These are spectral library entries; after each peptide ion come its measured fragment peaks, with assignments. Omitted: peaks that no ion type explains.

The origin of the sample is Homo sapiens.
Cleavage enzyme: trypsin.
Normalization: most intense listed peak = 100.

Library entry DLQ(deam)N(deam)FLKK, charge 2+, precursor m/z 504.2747
120.080 8 immonium F
129.102 25 y1-H2O
130.085 5 y1-NH3
147.112 9 y1
201.122 100 a2
211.107 1 b2-H2O
215.138 3 int(LQ(deam)-CO)
229.117 17 b2
233.163 1 int(FL-CO)
235.106 2 int(N(deam)F-CO)
242.184 7 int(LK)
243.132 1 int(LQ(deam))
245.075 4 int(Q(deam)N(deam))
257.195 3 y2-H2O
261.158 1 int(FL)
263.101 3 int(N(deam)F)
275.206 14 y2
358.158 3 b3
376.183 2 int(N(deam)FL)
388.289 4 y3
390.216 1 y6^2
392.142 12 int(Q(deam)N(deam)F)
446.757 3 y7^2
473.184 3 b4
535.356 8 y4
620.251 1 b5
650.383 16 y5
779.425 38 y6
How sure: 99%